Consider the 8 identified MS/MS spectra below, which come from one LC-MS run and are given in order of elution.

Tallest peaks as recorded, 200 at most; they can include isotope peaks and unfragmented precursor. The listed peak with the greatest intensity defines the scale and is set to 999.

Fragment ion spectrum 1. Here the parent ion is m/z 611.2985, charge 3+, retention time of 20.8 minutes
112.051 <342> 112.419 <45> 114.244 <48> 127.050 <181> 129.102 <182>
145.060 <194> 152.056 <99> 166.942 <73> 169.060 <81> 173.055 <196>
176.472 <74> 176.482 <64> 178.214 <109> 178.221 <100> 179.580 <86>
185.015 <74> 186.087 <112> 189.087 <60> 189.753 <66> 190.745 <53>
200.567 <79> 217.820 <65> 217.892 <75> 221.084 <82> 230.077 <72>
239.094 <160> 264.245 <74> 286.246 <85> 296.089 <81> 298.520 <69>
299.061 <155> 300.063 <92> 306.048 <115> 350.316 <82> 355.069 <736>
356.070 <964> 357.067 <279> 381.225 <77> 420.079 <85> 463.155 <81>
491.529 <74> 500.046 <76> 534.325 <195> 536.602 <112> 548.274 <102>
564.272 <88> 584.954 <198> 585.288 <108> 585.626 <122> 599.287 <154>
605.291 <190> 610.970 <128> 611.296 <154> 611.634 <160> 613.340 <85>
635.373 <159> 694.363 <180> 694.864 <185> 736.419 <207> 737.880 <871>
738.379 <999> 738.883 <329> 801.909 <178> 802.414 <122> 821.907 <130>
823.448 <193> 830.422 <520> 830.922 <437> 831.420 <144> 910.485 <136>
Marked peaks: [(738.379, "y14²⁺ iso1"), (737.880, "y14²⁺"), (830.422, "y16²⁺"), (830.922, "y16²⁺ iso1"), (738.883, "y14²⁺ iso2"), (736.419, "y7"), (173.055, "b2"), (534.325, "y5"), (145.060, "a2"), (823.448, "y8"), (605.291, "parent-H2O³⁺"), (694.864, "y13²⁺ iso1"), (129.102, "y1-H2O"), (694.363, "y13²⁺"), (801.909, "y15²⁺"), (611.634, "parent³⁺ iso1"), (635.373, "y6"), (611.296, "parent³⁺"), (831.420, "y16²⁺ iso2"), (910.485, "y9"), (821.907, "y16-NH3²⁺"), (802.414, "y15²⁺ iso1"), (230.077, "b3")]
Shortlist:
  GDGQSYRGTSSTTTTGKK (high, 99%)
PTMs: none
Taxon: Homo sapiens

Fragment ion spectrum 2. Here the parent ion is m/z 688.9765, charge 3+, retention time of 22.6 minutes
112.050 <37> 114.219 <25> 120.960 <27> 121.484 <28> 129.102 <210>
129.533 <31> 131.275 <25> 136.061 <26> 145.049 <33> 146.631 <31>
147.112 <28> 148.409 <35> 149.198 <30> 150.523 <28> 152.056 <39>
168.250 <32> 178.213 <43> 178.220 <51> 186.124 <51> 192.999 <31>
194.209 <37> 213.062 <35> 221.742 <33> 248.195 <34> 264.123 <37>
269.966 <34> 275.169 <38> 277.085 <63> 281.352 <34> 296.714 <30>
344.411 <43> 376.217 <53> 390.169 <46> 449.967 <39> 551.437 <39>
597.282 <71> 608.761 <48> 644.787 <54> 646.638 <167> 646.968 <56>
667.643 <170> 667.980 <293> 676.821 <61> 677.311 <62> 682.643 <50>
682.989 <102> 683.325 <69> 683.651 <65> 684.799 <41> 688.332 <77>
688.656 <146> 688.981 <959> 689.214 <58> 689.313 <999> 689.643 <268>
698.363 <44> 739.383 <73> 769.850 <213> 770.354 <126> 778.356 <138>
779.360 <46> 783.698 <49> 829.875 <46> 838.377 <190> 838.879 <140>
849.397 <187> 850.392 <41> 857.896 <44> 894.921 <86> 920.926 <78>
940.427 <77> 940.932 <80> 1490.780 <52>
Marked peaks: [(667.980, "parent-CH4SO³⁺ iso1"), (769.850, "y17²⁺"), (129.102, "y1-H2O"), (838.377, "y18²⁺"), (849.397, "y9"), (667.643, "parent-CH4SO³⁺"), (838.879, "y18²⁺ iso1"), (778.356, "y8"), (770.354, "y17²⁺ iso1"), (894.921, "y19²⁺"), (277.085, "b2"), (677.311, "y7"), (676.821, "y15²⁺"), (376.217, "y4"), (608.761, "b12²⁺"), (829.875, "y18-NH3²⁺"), (390.169, "b3"), (779.360, "y8 iso1"), (275.169, "y3"), (147.112, "y1")]
Shortlist:
  M[Oxidation]ELHGEGSSSGKATGDETGAK (high, 99%)
PTMs: oxidation on M1
Taxon: Homo sapiens

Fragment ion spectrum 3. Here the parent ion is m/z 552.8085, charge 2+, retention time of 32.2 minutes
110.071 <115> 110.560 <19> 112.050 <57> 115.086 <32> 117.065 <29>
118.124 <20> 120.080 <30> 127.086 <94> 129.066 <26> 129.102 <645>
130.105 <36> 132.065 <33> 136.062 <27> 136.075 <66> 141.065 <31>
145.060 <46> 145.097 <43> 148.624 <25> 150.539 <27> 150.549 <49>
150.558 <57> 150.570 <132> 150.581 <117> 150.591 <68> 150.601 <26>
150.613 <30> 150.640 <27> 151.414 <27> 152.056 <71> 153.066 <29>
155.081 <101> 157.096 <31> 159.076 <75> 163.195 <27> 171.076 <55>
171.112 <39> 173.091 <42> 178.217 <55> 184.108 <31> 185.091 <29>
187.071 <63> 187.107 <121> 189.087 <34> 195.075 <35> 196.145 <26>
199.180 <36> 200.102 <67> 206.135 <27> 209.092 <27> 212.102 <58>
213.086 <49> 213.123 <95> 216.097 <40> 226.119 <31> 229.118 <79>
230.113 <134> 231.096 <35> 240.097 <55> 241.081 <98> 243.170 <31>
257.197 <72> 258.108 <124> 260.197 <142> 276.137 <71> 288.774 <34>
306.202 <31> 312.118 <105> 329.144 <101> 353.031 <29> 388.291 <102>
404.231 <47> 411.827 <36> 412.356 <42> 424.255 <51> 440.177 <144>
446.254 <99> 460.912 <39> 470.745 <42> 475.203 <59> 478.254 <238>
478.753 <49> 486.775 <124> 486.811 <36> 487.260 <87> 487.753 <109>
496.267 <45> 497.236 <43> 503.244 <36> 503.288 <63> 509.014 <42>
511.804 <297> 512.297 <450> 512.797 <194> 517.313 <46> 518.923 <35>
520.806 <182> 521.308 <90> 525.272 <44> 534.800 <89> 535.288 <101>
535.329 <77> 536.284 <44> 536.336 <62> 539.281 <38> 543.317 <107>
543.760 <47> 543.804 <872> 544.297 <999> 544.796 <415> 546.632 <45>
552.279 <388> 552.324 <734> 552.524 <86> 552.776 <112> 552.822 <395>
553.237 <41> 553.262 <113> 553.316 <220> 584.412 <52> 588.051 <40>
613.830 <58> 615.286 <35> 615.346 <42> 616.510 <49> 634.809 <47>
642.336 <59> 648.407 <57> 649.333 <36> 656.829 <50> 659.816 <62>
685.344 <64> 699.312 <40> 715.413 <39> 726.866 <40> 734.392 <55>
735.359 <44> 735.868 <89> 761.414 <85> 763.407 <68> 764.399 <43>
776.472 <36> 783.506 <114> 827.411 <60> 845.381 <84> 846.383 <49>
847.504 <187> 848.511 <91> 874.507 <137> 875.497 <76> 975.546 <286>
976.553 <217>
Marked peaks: [(544.297, "parent-NH3²⁺"), (543.804, "parent-H2O²⁺"), (544.796, "parent-NH3²⁺ iso1"), (478.254, "b8-H2O²⁺"), (847.504, "y7"), (520.806, "parent-CH4SO²⁺"), (440.177, "b4-NH3"), (260.197, "y2"), (230.113, "a2"), (258.108, "b2"), (783.506, "y7-CH4SO"), (312.118, "b3-NH3"), (388.291, "y3"), (329.144, "b3"), (241.081, "b2-NH3"), (848.511, "y7 iso1"), (521.308, "parent-CH4SO²⁺ iso1"), (487.260, "b8²⁺"), (535.329, "y4"), (827.411, "b7-H2O"), (648.407, "y5"), (240.097, "b2-H2O"), (584.412, "y5-CH4SO"), (424.255, "y7²⁺"), (478.753, "b8-H2O²⁺ iso1"), (404.231, "int M[Oxidation]KK"), (517.313, "y4-H2O"), (699.312, "b6-H2O"), (776.472, "y6"), (243.170, "y2-NH3")]
Shortlist:
  QEAQIM[Oxidation]KKL (high, 99%)
PTMs: oxidation on M6
Taxon: Homo sapiens

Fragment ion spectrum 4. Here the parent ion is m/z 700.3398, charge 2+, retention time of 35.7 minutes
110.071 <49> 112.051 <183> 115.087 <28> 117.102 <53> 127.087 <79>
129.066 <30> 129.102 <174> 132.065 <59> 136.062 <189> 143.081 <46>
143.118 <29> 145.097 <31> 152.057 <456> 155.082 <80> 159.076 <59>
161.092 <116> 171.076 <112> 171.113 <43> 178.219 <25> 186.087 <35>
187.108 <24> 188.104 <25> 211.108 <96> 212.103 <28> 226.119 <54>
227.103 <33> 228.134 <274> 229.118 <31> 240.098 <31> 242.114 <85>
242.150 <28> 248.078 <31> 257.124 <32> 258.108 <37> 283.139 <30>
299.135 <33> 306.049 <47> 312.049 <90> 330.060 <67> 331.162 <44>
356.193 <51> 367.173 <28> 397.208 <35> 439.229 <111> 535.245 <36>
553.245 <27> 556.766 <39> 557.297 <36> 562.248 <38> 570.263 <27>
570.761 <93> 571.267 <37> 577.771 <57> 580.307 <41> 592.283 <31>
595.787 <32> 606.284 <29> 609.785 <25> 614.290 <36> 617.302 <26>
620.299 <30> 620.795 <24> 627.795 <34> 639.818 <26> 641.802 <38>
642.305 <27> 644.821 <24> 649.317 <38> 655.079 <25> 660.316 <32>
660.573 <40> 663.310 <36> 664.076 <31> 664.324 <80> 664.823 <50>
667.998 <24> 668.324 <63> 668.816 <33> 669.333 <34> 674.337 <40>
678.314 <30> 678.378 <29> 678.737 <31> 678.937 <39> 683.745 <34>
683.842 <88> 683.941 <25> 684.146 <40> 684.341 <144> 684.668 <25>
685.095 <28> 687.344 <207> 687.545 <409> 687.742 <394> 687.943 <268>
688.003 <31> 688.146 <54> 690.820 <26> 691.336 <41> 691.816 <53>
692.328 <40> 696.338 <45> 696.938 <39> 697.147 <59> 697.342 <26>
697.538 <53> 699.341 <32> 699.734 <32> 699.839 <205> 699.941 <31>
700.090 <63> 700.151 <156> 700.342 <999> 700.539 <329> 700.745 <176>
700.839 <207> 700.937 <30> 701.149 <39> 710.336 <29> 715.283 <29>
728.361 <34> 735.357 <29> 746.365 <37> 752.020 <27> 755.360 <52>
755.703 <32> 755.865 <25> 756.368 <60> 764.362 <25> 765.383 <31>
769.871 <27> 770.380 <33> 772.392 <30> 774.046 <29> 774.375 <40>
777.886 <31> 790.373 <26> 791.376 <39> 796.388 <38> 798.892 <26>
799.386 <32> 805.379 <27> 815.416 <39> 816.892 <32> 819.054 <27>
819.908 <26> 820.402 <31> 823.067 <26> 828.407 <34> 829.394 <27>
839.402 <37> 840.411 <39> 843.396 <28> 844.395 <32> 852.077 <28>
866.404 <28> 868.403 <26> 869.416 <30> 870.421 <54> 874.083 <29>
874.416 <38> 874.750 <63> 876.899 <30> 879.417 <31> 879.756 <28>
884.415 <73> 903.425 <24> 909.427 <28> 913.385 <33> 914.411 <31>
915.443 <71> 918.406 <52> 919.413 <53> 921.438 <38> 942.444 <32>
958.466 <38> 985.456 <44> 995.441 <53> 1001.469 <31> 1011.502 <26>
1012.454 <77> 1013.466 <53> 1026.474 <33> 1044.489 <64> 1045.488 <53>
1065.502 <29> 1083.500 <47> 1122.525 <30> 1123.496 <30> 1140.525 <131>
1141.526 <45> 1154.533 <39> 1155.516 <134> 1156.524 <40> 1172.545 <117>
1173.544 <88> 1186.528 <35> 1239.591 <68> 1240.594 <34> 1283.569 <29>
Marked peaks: [(700.342, "parent²⁺"), (228.134, "b2"), (700.839, "parent²⁺ iso1"), (1155.516, "y11-NH3"), (1140.525, "b10"), (1172.545, "y11"), (161.092, "y2"), (211.108, "b2-NH3"), (570.761, "b10²⁺"), (1173.544, "y11 iso1"), (915.443, "y9"), (1239.591, "b11"), (1044.489, "y10"), (577.771, "y11-H2O²⁺"), (1045.488, "y10 iso1"), (356.193, "b3"), (143.081, "y2-H2O"), (1141.526, "b10 iso1"), (691.336, "parent-H2O²⁺"), (1156.524, "y11-NH3 iso1"), (1154.533, "y11-H2O"), (641.802, "y12-H2O²⁺"), (562.248, "b10-NH3²⁺"), (571.267, "b10²⁺ iso1"), (535.245, "b9²⁺"), (557.297, "y6"), (397.208, "int PEAV"), (1240.594, "b11 iso1"), (1026.474, "y10-H2O"), (620.299, "b11²⁺"), (1123.496, "b10-NH3"), (1283.569, "y12-NH3"), (715.283, "b6"), (242.150, "y3-H2O"), (843.396, "b7"), (642.305, "y12-H2O²⁺ iso1"), (620.795, "b11²⁺ iso1")]
Shortlist:
  VQQEDDKPEAVAA (high, 99%)
PTMs: none
Taxon: Homo sapiens

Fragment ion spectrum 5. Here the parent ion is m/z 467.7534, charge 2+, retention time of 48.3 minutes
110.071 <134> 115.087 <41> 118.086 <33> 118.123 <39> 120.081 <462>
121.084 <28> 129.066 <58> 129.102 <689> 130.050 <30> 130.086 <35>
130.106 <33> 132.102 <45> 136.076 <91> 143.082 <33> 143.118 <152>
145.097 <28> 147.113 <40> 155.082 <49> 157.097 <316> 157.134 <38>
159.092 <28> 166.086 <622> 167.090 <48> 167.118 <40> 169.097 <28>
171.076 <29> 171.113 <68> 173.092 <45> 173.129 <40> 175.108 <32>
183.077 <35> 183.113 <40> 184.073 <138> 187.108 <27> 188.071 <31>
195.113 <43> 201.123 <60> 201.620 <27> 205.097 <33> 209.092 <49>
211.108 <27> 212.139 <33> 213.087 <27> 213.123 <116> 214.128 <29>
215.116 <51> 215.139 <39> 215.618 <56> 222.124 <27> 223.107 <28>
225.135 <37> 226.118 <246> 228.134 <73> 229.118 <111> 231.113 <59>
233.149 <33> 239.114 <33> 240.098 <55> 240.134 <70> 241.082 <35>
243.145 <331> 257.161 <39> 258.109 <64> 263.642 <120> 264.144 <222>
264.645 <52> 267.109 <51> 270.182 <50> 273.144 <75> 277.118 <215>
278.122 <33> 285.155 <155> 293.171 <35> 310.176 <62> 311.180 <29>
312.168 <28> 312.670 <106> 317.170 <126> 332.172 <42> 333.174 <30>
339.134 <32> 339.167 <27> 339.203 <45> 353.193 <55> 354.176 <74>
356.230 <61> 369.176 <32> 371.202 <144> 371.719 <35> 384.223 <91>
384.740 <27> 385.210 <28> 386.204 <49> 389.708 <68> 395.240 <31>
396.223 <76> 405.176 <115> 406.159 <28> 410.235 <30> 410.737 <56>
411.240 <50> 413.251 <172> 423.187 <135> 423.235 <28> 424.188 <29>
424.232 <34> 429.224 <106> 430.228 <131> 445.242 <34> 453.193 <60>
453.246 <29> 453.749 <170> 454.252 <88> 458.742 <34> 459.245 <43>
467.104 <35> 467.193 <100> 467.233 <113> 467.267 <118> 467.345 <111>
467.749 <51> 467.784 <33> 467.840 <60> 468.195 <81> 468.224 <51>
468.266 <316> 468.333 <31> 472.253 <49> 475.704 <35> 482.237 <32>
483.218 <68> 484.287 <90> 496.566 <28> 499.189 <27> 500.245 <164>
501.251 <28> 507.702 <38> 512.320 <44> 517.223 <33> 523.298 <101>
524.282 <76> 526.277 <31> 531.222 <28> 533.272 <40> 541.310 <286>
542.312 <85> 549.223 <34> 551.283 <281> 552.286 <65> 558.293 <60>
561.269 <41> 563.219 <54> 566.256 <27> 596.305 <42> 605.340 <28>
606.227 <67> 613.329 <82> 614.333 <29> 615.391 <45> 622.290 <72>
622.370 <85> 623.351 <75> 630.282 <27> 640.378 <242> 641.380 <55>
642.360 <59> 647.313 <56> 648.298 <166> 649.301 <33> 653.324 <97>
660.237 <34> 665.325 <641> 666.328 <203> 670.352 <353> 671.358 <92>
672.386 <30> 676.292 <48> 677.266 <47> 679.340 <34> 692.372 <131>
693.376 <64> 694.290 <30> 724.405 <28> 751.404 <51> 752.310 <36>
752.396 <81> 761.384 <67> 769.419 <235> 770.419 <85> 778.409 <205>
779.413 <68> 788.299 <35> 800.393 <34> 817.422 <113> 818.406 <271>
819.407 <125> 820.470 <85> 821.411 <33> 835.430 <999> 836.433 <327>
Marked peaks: [(835.430, "y7"), (129.102, "a2"), (665.325, "y5"), (166.086, "y1"), (120.081, "F immonium"), (243.145, "int NK"), (836.433, "y7 iso1"), (157.097, "b2"), (551.283, "y4"), (818.406, "y7-NH3"), (640.378, "b6"), (769.419, "b7"), (277.118, "y2-H2O"), (778.409, "y6"), (666.328, "y5 iso1"), (413.251, "int GINK"), (648.298, "y5-NH3"), (500.245, "int NKQE"), (285.155, "int GIN"), (143.118, "int GI-CO"), (371.202, "int NKQ"), (423.187, "y3"), (819.407, "y7-NH3 iso1"), (405.176, "y3-H2O"), (817.422, "y7-H2O"), (384.223, "b4"), (484.287, "int INKQ"), (622.370, "b6-H2O"), (770.419, "b7 iso1"), (752.396, "b7-NH3"), (623.351, "b6-NH3"), (228.134, "int IN"), (171.113, "int GI"), (389.708, "y6²⁺"), (779.413, "y6 iso1"), (761.384, "y6-NH3"), (552.286, "y4 iso1"), (258.109, "int QE"), (356.230, "a4"), (647.313, "y5-H2O"), (240.098, "int QE-H2O"), (641.380, "b6 iso1"), (751.404, "b7-H2O"), (270.182, "b3"), (386.204, "int KQE"), (167.090, "y1 iso1"), (512.320, "b5"), (459.245, "parent-NH3²⁺"), (533.272, "y4-H2O"), (257.161, "int KQ"), (130.106, "a2 iso1"), (649.301, "y5-NH3 iso1"), (278.122, "y2-H2O iso1"), (424.188, "y3 iso1"), (385.210, "b7²⁺"), (121.084, "F immonium iso1"), (501.251, "int NKQE iso1"), (406.159, "y3-NH3")]
Shortlist:
  VGINKQEF (high, 99%)
PTMs: none
Taxon: Homo sapiens

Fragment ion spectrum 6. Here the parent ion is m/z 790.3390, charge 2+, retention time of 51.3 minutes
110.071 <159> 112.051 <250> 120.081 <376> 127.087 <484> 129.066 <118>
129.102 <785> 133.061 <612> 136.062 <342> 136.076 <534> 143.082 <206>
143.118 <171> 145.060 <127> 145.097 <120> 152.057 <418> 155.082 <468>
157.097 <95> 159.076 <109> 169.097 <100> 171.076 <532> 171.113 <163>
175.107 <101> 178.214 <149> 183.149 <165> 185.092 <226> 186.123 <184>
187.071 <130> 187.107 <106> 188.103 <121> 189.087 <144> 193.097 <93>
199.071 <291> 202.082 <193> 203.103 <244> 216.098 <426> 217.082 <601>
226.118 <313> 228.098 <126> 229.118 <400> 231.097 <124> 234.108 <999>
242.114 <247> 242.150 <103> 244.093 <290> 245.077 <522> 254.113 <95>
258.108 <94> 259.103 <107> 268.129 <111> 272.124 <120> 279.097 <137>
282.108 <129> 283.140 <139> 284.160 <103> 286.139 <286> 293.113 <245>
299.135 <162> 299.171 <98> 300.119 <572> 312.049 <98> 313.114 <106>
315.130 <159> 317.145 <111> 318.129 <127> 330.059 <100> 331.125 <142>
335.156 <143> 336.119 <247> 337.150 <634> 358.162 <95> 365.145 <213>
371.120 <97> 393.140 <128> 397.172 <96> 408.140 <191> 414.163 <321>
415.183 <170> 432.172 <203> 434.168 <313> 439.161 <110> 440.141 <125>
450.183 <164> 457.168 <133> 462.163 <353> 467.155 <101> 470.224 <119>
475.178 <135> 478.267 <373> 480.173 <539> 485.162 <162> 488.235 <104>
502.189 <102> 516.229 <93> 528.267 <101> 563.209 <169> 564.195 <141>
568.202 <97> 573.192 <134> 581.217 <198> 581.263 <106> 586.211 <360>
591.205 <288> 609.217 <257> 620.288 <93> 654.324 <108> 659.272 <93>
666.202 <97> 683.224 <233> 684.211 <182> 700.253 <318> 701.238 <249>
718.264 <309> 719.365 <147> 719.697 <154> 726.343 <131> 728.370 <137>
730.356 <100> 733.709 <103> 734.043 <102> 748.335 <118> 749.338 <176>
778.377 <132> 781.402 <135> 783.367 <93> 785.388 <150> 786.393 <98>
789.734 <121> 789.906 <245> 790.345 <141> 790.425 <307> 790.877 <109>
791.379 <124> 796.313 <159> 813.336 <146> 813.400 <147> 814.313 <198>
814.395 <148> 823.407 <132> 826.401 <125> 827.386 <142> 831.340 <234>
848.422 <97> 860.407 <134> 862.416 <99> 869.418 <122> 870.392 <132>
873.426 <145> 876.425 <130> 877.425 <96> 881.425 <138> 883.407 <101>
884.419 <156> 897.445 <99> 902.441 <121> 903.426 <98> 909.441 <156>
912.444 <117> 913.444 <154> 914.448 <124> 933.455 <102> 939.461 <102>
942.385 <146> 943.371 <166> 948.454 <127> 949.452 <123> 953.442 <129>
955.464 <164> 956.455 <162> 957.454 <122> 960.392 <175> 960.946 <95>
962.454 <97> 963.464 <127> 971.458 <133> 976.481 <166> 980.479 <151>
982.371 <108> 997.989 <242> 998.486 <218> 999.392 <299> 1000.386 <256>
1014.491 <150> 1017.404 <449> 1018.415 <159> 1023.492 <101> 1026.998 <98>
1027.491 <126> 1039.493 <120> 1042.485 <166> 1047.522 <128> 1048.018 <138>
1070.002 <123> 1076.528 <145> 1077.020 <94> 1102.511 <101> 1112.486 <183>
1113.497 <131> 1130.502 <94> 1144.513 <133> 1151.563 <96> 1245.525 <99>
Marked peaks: [(234.108, "y2"), (133.061, "y1"), (217.082, "y2-NH3"), (1017.404, "b10"), (216.098, "a2"), (586.211, "b6-NH3"), (700.253, "b7-H2O"), (718.264, "b7"), (244.093, "b2"), (286.139, "int GID"), (701.238, "b7-NH3"), (831.340, "b8"), (432.172, "y4-H2O"), (1112.486, "b11-H2O"), (749.338, "y7"), (960.392, "b9"), (415.183, "int DIEG"), (943.371, "b9-NH3"), (450.183, "y4"), (485.162, "b5-NH3"), (1018.415, "b10 iso1"), (942.385, "b9-H2O"), (813.336, "b8-H2O"), (335.156, "y3"), (331.125, "b3"), (790.345, "parent²⁺"), (1113.497, "b11-H2O iso1"), (318.129, "y3-NH3"), (317.145, "y3-H2O"), (259.103, "int SGN"), (313.114, "b3-H2O"), (502.189, "b5"), (862.416, "y8"), (1245.525, "b12"), (371.120, "b4-NH3"), (358.162, "int DIE"), (1130.502, "b11"), (620.288, "y6")]
Shortlist:
  QDSGNTDIEGIDTTN (high, 99%)
PTMs: none
Taxon: Homo sapiens

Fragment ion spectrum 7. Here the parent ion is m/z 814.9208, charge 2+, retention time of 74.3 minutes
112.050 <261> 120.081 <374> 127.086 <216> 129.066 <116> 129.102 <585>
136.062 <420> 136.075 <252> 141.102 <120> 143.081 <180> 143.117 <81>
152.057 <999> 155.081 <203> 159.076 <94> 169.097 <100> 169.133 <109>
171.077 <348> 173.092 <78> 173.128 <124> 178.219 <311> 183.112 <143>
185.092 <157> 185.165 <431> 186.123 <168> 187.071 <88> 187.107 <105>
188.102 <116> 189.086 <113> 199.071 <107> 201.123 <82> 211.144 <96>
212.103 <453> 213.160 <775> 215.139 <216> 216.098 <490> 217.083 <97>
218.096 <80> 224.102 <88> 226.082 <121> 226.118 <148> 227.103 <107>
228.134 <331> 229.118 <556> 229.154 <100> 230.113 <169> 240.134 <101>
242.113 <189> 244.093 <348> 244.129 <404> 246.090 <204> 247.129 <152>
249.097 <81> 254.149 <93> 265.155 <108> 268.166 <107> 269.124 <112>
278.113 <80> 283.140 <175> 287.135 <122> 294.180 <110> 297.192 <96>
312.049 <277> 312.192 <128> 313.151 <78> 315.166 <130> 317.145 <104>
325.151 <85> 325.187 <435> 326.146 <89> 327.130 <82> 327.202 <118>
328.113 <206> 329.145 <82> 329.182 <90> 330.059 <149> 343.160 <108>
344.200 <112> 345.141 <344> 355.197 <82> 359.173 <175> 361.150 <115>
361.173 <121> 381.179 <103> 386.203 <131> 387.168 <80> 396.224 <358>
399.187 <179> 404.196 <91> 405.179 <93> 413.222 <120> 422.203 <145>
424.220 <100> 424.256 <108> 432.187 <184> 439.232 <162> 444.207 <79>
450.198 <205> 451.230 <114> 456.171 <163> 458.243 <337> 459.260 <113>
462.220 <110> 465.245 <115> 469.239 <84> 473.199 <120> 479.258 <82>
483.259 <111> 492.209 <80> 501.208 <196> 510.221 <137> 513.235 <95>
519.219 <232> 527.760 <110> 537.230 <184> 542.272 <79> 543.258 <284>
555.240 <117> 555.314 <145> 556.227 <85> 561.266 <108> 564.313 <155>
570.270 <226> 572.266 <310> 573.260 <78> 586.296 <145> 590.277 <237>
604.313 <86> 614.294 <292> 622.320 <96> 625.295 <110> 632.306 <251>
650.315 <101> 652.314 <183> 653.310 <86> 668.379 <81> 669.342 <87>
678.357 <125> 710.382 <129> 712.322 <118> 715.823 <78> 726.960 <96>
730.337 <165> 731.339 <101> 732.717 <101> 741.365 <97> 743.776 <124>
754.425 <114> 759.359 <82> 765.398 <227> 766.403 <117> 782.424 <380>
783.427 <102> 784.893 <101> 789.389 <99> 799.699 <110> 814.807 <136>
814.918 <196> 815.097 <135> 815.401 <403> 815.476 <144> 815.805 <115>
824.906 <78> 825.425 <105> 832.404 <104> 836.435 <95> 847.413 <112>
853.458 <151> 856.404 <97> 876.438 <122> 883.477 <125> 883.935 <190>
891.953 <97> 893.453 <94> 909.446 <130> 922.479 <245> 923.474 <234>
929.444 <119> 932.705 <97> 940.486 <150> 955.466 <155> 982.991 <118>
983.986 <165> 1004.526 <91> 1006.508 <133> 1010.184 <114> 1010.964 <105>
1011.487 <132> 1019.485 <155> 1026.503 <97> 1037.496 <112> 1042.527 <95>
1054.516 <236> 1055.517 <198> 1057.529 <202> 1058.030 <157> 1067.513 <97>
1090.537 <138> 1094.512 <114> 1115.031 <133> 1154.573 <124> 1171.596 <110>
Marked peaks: [(213.160, "b2"), (229.118, "y2-H2O"), (325.187, "int PNI"), (185.165, "a2"), (782.424, "b7"), (396.224, "int PNIA"), (345.141, "int TNE"), (458.243, "b4"), (572.266, "y5-H2O"), (922.479, "b9-H2O"), (590.277, "y5"), (923.474, "b9-H2O iso1"), (765.398, "b7-NH3"), (814.918, "parent²⁺"), (652.314, "b6-NH3"), (359.173, "int LMN"), (439.232, "int NPNI"), (247.129, "y2"), (853.458, "b8"), (940.486, "b9"), (386.203, "int NIAS"), (315.166, "int SVQ"), (1154.573, "y11-NH3"), (361.173, "y3"), (473.199, "int QTNE"), (766.403, "b7-NH3 iso1"), (754.425, "a7"), (344.200, "b3"), (847.413, "y8"), (483.259, "int PNIAS"), (462.220, "y4"), (1171.596, "y11"), (343.160, "y3-H2O"), (783.427, "b7 iso1"), (836.435, "b8-NH3"), (329.182, "int VQT"), (326.146, "int NPN"), (669.342, "b6"), (327.130, "int TNE-H2O"), (444.207, "y4-H2O")]
Shortlist:
  VLMNPNIASVQTNEV (high, 99%)
PTMs: none
Taxon: Homo sapiens

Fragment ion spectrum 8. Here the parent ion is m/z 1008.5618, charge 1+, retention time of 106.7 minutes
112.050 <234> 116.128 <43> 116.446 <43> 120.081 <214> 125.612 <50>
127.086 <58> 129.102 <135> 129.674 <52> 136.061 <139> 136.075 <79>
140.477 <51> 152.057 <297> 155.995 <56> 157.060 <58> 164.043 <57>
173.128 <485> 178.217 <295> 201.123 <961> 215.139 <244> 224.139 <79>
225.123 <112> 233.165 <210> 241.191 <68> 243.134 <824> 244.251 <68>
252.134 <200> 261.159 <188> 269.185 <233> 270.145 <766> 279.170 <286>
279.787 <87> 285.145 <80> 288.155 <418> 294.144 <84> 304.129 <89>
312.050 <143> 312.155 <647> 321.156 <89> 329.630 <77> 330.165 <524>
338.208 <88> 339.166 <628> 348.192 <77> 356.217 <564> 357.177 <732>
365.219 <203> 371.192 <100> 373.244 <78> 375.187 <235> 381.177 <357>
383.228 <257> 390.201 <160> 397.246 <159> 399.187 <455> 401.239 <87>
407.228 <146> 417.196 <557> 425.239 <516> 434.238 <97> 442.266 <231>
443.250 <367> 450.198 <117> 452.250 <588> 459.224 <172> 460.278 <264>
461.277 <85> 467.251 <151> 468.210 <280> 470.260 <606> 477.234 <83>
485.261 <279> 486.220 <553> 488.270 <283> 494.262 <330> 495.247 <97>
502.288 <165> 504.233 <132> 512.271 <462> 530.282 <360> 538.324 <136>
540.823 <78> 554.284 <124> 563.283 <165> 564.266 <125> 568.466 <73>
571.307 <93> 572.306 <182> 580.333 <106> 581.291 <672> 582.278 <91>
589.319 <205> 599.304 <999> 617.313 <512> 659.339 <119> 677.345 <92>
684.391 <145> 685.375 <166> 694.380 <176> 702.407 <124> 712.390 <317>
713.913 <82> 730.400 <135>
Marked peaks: [(599.304, "b6-H2O"), (201.123, "b2"), (357.177, "b4-H2O"), (312.155, "int SLE-H2O"), (470.260, "b5-H2O"), (356.217, "int LEL"), (417.196, "int SSLE"), (330.165, "int SLE"), (617.313, "b6"), (173.128, "a2"), (288.155, "b3"), (443.250, "int SLEL"), (712.390, "b7-H2O"), (279.170, "y2"), (488.270, "b5"), (460.278, "a5"), (375.187, "b4"), (120.081, "F immonium"), (589.319, "a6"), (261.159, "y2-H2O"), (390.201, "int ELF"), (730.400, "b7"), (702.407, "a7"), (338.208, "int LEL-H2O"), (401.239, "int LSSL"), (461.277, "a5 iso1")]
Shortlist:
  SLSSLELFL (high, 99%)
PTMs: none
Taxon: Homo sapiens

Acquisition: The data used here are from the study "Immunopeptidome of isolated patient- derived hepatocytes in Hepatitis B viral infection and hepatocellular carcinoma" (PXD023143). The biological source of the sample is Homo sapiens. Sample conditions: extract: HLA-I bound peptides (immunoprecipitation). Digestion: none; peptides measured without protease treatment. Acquisition: HCD on Orbitrap Fusion Lumos.